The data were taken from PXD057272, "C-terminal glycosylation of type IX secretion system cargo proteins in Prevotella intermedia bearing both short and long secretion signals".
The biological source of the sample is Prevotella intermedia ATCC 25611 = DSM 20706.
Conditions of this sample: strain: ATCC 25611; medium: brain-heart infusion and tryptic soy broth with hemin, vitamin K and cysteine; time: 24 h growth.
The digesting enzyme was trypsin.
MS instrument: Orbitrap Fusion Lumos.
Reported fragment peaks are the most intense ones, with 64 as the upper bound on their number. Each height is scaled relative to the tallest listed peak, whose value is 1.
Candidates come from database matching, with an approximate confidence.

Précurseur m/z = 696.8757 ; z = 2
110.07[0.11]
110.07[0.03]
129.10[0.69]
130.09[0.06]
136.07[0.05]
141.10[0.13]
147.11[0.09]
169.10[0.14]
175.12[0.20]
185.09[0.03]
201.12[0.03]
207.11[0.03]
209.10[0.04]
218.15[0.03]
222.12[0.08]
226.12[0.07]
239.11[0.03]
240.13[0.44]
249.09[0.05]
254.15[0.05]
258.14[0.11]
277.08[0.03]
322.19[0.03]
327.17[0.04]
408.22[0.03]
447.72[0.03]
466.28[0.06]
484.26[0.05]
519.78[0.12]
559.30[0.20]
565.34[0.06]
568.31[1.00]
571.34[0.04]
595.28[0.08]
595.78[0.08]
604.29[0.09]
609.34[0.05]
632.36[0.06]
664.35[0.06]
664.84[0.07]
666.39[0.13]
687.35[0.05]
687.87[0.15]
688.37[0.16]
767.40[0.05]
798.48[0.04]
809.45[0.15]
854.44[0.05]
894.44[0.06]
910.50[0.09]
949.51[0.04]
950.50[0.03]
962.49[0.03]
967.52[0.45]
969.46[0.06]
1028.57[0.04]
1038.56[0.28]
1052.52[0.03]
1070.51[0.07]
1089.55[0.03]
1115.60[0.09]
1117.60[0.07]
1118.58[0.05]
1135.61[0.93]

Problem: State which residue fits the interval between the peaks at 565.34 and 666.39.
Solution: Measured gap 101.05 versus residue mass 101.05: a match to threonine (T).

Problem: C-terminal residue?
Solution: R, arginine.

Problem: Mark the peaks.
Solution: 136.07 is immonium Y | 141.10 is PA-CO internal | 169.10 is PA internal | 175.12 is y1+ | 201.12 is TV internal | 226.12 is PAG internal | 240.13 is b2-H2O+ | 258.14 is b2+ | 327.17 is PAGT internal | 408.22 is b4-H2O+ | 466.28 is y3+ | 484.26 is y8++ | 519.78 is y9++ | 559.30 is y10-H2O++ | 565.34 is y4+ | 568.31 is y10++ | 632.36 is y11++ | 666.39 is y5+ | 687.87 is p-H2O++ | 688.37 is p-H2O++ 13C | 809.45 is y6+ | 910.50 is y7+ | 949.51 is y8-H2O+ | 950.50 is y8-NH3+ | 967.52 is y8+ | 1038.56 is y9+ | 1117.60 is y10-H2O+ | 1118.58 is y10-NH3+ | 1135.61 is y10+

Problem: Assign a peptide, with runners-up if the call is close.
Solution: EKPAGTE[Methyl]TVYKR, 0.90